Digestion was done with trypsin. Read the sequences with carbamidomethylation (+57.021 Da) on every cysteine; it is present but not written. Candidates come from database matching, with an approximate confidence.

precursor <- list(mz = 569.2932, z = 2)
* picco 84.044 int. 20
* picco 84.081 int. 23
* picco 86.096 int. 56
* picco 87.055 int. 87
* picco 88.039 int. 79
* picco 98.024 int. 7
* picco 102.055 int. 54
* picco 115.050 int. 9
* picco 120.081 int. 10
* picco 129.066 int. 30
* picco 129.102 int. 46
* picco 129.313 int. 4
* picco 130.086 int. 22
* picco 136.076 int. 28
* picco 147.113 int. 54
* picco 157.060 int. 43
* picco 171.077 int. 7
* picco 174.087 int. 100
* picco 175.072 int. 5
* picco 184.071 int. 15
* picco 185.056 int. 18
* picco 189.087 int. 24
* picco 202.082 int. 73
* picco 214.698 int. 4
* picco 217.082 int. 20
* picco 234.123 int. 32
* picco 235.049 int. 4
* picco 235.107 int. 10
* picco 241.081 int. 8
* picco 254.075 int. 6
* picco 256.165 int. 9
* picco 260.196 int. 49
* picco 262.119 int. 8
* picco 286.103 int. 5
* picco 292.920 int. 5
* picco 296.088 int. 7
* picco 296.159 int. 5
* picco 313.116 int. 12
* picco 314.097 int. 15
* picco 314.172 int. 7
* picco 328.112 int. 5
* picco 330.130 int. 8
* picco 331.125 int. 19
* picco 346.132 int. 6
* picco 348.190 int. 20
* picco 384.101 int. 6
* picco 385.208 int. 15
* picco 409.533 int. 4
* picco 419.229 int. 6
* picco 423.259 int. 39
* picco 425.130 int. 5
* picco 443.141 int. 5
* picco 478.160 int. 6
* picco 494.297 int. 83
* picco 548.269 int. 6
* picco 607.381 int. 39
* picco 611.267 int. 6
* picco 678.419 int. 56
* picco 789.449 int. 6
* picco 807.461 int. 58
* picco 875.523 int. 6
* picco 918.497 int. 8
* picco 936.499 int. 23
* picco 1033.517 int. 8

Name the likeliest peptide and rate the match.
NSEEAIAYLK
Posterior probability: 0.99

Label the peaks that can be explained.
84.044 = imm(E-H2O) | 84.081 = imm(K-NH3) | 86.096 = imm(L/I) | 87.055 = a1 | 102.055 = imm(E) | 129.102 = y1-H2O | 130.086 = y1-NH3 | 136.076 = imm(Y) | 147.113 = y1 | 174.087 = a2 | 184.071 = b2-H2O | 185.056 = b2-NH3 | 189.087 = int SE-CO | 202.082 = b2 | 217.082 = int SE | 235.107 = int AY | 256.165 = int AIA | 260.196 = y2 | 296.159 = int EAI-H2O | 313.116 = b3-H2O | 314.097 = b3-NH3 | 314.172 = int EAI | 330.130 = int EEA | 331.125 = b3 | 348.190 = int IAY | 385.208 = int EAIA | 419.229 = int AIAY | 423.259 = y3 | 443.141 = b4-NH3 | 494.297 = y4 | 607.381 = y5 | 678.419 = y6 | 789.449 = y7-H2O | 807.461 = y7 | 918.497 = y8-H2O | 936.499 = y8

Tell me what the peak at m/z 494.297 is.
Assignment for m/z 494.297: y4, i.e. the last 4 residues (AYLK), charge 1+.